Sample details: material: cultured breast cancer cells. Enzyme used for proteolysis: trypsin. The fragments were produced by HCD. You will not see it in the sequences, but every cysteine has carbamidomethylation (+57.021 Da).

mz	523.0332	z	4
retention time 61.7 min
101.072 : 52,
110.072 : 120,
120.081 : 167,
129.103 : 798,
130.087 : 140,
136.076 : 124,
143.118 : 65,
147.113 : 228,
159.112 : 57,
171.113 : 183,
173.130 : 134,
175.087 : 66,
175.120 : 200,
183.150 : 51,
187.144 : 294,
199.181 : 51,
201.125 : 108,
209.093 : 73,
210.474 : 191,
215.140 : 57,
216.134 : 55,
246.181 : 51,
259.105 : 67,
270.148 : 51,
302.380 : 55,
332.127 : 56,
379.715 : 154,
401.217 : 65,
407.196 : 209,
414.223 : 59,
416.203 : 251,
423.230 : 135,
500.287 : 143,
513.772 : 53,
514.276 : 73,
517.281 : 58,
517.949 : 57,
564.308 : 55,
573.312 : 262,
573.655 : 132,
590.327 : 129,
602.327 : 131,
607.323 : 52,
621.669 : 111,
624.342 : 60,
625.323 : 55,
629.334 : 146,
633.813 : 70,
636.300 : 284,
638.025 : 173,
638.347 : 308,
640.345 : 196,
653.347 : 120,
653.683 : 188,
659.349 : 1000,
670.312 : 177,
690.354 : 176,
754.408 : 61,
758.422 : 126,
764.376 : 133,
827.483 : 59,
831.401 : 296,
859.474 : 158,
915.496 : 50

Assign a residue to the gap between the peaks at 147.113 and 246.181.
Observed difference: 99.068. Matching residue: valine (V). Residue mass: 99.068.

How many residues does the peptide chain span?
Length: 20 residues.

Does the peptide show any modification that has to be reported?
Yes, as follows: oxidation on M18.

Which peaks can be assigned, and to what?
m/z 147.113: y1
m/z 246.181: y2
m/z 636.300: y6
m/z 633.813: y11^2
m/z 690.354: y12^2
m/z 754.408: y13^2
m/z 859.474: y15^2
m/z 573.312: y15^3
m/z 602.327: y16^3
m/z 640.345: y18^3
m/z 659.349: y19^3
m/z 171.113: b2
m/z 129.103: y1-18
m/z 130.087: y1-17
m/z 915.496: y9-64
m/z 590.327: b12-18^2
m/z 143.118: a2
m/z 259.105: internal-GGGS
m/z 401.217: internal-IWT
m/z 101.072: imm. Q

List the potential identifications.
IGGGSPIKIWTSKQGEGM[+15.9949]VK
Confidence in the match: confident, 99%

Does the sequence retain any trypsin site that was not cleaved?
Number missed: 2, directly after K8 and K13.

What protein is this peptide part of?
Ferrochelatase, mitochondrial (FECH, P22830), residues 126 to 145.